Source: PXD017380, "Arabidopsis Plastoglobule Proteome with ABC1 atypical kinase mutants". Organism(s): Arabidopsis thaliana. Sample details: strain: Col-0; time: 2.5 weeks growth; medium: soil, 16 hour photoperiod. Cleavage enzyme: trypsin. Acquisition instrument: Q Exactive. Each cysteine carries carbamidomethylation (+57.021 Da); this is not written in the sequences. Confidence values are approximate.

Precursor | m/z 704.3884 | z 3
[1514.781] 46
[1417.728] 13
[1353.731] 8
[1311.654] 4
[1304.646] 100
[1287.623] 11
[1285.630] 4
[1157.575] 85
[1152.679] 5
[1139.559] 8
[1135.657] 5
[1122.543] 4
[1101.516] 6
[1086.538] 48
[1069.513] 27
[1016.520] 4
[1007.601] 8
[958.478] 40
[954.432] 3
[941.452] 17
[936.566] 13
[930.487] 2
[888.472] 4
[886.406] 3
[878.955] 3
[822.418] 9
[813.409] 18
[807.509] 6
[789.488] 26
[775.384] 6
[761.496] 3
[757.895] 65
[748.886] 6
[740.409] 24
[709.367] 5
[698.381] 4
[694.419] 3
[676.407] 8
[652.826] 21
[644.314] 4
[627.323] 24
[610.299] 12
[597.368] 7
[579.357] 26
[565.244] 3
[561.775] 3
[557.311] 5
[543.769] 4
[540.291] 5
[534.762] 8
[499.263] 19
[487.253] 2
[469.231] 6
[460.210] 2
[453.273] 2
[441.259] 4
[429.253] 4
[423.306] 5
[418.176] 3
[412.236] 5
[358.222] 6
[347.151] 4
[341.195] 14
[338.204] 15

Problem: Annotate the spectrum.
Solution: y3 +HGK = 341.20 | y4 +A = 412.24 | y5 +S = 499.26 | y6 +Q = 627.32 | y7 +I = 740.41 | y8 +W(diox) = 958.48 | y9 +Q = 1086.54 | y9++ = 543.77 | y10 +A = 1157.58 | y11 +F = 1304.65 | y11++ = 652.83 | y12 +I = 1417.73 | y12++ = 709.37 | y13 +P = 1514.78 | y13++ = 757.90 | y14++ +E = 822.42 | y15++ +I = 878.96 | b5 = 597.37 | b6 +P = 694.42 | b7 +I = 807.51 | y6-NH3 = 610.30 | y8-NH3 = 941.45 | y9-NH3 = 1069.51 | y9-H2O++ = 534.76 | y10-H2O = 1139.56 | y11-NH3 = 1287.62 | y11-NH3++ = 644.31 | y13-H2O++ = 748.89 | y14-H2O++ = 813.41 | b5-H2O = 579.36 | b6-H2O = 676.41 | b7-H2O = 789.49 | b8-H2O = 936.57 | b9-H2O = 1007.60 | b10-H2O = 1135.66 | b11-H2O = 1353.73 | precursor-H2O+++ = 698.38 | int(AQW(diox)) = 418.18 | int(PIFA) = 429.25 | int(LIEP) = 453.27 | int(PIFAQ) = 557.31 | int(FAQW(diox)) = 565.24 | int(PIFAQW(diox)) = 775.38

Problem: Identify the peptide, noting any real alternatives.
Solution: QILIEPIFAQW(diox)IQSAHGK [90%]

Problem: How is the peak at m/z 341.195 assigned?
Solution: The ion observed at m/z 341.195 is y3. It represents the last 3 residues (HGK), charge 1+.

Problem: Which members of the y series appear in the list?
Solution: y3, y4, y5, y6, y7, y8, y9, y10, y11, y12, y13, y14 and y15.